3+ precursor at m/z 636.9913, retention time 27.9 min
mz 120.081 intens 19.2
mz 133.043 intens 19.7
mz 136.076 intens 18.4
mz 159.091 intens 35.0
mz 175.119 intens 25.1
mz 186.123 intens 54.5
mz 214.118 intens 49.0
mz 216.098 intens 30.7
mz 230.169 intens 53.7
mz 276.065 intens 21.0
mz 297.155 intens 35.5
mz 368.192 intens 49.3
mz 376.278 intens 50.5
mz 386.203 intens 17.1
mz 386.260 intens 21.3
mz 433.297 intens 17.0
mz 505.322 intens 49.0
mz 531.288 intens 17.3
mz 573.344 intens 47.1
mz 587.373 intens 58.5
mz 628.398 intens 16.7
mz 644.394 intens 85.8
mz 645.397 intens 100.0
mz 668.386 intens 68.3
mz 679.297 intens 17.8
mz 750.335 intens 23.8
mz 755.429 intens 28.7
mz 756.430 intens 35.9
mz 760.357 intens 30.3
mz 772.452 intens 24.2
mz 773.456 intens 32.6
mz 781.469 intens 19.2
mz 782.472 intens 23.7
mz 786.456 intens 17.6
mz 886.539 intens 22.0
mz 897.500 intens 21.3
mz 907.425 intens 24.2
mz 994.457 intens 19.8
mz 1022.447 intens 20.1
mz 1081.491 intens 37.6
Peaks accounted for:
y1	175.12
y4	531.29
y6	760.36
y7	907.43
y8	994.46
y9	1081.49
b4	628.40
b7-H2O	897.50
imm(F)	120.08
cleaved tag	230.17
Possible peptides:
1. VK[TMT6plex]GNAESSFNDENLR (prob. 99%)
Formula: C77[13C]4H130N23[15N]O29 | Mass error: -1.0 ppm | Neutral mass: 1907.952 Da | Order not shown by the fragments: V1-N4, A5-E6, N10-D11, E12-L14

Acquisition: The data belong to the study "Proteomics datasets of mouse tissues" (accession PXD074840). The sample was obtained from Mus musculus. Recorded for this sample: strain: C57BL/6N; sex: male and female mixed in TMT set. Proteins were digested with trypsin. Fragmentation was carried out by HCD, with Orbitrap Exploris 240 as the instrument.